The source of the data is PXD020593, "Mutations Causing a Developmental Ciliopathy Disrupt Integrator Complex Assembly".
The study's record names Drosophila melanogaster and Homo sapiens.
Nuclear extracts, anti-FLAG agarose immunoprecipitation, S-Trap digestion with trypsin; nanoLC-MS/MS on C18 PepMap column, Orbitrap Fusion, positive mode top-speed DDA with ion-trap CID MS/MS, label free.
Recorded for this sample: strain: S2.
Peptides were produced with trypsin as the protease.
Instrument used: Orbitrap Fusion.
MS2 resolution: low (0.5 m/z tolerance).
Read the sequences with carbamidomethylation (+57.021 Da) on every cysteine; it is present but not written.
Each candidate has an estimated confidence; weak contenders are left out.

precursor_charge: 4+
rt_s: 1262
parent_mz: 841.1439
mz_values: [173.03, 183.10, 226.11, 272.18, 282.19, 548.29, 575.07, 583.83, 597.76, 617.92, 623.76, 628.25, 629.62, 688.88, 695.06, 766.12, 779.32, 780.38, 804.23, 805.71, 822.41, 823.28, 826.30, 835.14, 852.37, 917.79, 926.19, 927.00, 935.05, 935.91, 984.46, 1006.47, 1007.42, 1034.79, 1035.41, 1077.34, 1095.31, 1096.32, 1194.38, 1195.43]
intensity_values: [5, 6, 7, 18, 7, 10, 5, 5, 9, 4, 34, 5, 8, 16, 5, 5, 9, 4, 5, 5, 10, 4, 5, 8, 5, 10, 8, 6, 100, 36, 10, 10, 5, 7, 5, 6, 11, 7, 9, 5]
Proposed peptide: EAAEEHVDVDVVTVPQQEQDQYSHQVEPR, 0.90
Elemental formula: C142H217N41O54
Calculated monoisotopic mass: 3360.5495 Da
Precursor error: -0.9 ppm
Cleavages seen: 9 of 28
Organism: Drosophila melanogaster
Observed mass: 3360.546 Da
Order not shown by the fragments: E1-V7, D8-D10, P15-Q16, Q17-Y22, S23-H24, Q25-R29
Matched peaks: y15++ (935.05), y15+++ (623.76), y2 or b3 (272.18), b13-H2O++ (688.88), b10 (1095.31), b10++ (548.29), y16++ (984.46), y13++ (822.41), b11 (1194.38), b11++ (597.76), b10 iso1 (1096.32), y17++ (1034.79), b10-H2O (1077.34), b2-H2O (183.10), y7 (852.37), b11 iso1 (1195.43), b7 (766.12), y5 (628.25), a2 (173.03)